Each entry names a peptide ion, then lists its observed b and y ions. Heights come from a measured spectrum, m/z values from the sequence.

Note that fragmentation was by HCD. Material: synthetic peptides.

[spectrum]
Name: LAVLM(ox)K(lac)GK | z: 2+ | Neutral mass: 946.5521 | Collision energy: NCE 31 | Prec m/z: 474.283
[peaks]
147.1128; 32% <y1>
185.1284; 100% <b2>
204.1343; 7% <y2>
284.1969; 20% <b3>
332.6885; 6% <y5^2>
382.2227; 10% <y6^2>
397.2809; 2% <b4>
404.2504; 23% <y3>
417.7413; 3% <y7^2>
551.2858; 29% <y4>
664.3698; 69% <y5>
763.4382; 69% <y6>
834.4753; 31% <y7>

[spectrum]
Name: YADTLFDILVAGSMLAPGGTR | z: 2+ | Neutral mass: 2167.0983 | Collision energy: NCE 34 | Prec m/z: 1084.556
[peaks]
175.1190; 23% <y1>
235.1077; 15% <b2>
350.1347; 23% <b3>
390.2096; 4% <y4>
451.1823; 17% <b4>
487.2623; 86% <y5>
558.2994; 34% <y6>
564.2664; 10% <b5>
671.3835; 15% <y7>
711.3348; 4% <b6>
802.4240; 15% <y8>
826.3618; 8% <b7>
889.4560; 17% <y9>
939.4458; 9% <b8>
946.4775; 82% <y10>
1017.5146; 100% <y11>
1052.5299; 3% <b9>
1116.5830; 75% <y12>
1229.6671; 81% <y13>
1342.7511; 24% <y14>
1457.7781; 35% <y15>
1604.8464; 28% <y16>
1717.9305; 3% <y17>

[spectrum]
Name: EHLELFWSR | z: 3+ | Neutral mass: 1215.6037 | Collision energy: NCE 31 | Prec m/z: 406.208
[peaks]
175.1190; 18% <y1>
224.6188; 3% <y3^2>
255.1214; 1% <b4^2>
262.1510; 35% <y2>
267.1088; 18% <b2>
298.1530; 3% <y4^2>
380.1928; 16% <b3>
419.2163; 1% <y6^2>
448.2303; 100% <y3>
509.2354; 31% <b4>
595.2987; 19% <y4>
622.3195; 31% <b5>
708.3828; 2% <y5>
769.3879; 9% <b6>
837.4254; 1% <y6>

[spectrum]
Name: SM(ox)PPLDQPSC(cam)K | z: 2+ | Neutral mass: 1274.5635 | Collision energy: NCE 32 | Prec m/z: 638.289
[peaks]
147.1128; 21% <y1>
235.0747; 100% <b2>
307.1435; 1% <y2>
332.1275; 3% <b3>
472.7289; 2% <y8^2>
734.3138; 6% <y6>

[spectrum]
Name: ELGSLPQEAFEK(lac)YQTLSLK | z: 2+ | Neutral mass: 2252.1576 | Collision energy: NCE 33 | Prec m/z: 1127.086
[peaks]
147.1128; 31% <y1>
243.1339; 41% <b2>
260.1969; 18% <y2>
300.1554; 14% <b3>
347.2289; 51% <y3>
387.1874; 42% <b4>
460.3130; 24% <y4>
500.2715; 6% <b5>
561.3607; 34% <y5>
689.4192; 42% <y6>
725.3828; 3% <b7>
852.4825; 58% <y7>
854.4254; 2% <b8>
877.4540; 39% <y14^2>
1052.5986; 50% <y8>
1181.6412; 46% <y9>
1328.7096; 57% <y10>
1399.7467; 54% <y11>
1528.7893; 35% <y12>
1656.8479; 12% <y13>
1753.9006; 100% <y14>
1866.9847; 3% <y15>

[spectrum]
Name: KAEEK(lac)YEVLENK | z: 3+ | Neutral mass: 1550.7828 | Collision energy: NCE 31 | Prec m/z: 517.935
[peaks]
147.1128; 59% <y1>
200.1394; 12% <b2>
252.1448; 18% <y4^2>
261.1557; 77% <y2>
301.6790; 2% <y5^2>
329.1819; 28% <b3>
329.6740; 23% <b5^2>
390.1983; 29% <y3>
411.2056; 10% <b6^2>
447.7320; 6% <y7^2>
458.2245; 44% <b4>
475.7269; 32% <b7^2>
503.2824; 100% <y4>
602.3508; 84% <y5>
658.3406; 80% <b5>
731.3934; 58% <y6>
821.4039; 16% <b6>
894.4567; 2% <y7>
950.4465; 22% <b7>
1049.5150; 6% <b8>